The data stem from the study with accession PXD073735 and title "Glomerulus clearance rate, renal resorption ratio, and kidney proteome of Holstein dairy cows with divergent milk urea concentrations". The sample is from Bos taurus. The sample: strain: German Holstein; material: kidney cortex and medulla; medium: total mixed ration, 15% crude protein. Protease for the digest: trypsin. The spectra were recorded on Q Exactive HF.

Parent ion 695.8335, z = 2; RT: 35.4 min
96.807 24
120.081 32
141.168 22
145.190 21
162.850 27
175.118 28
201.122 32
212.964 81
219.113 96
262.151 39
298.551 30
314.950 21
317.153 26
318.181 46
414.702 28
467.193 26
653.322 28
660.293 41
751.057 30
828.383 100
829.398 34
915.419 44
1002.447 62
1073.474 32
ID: FAVASSPAPEGDSR
Match probability: 99%
Mods: none; Chemical formula: C59H91N17O22; Calculated monoisotopic mass: 1389.6525 Da; Mass error: -0.0 ppm; Share of listed intensity explained: 55%; Cleavages seen: 8 of 13; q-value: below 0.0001; Taxon: Bos taurus; Order not shown by the fragments: F1-A2, P7-A8, P9-D12
Labelled peaks: 828.383 is y(8), 219.113 is b(2), 1002.447 is y(10), 318.181 is b(3), 915.419 is y(9), 660.293 is y(6), 262.151 is y(2), 120.081 is immonium F, 1073.474 is y(11), 175.118 is y(1)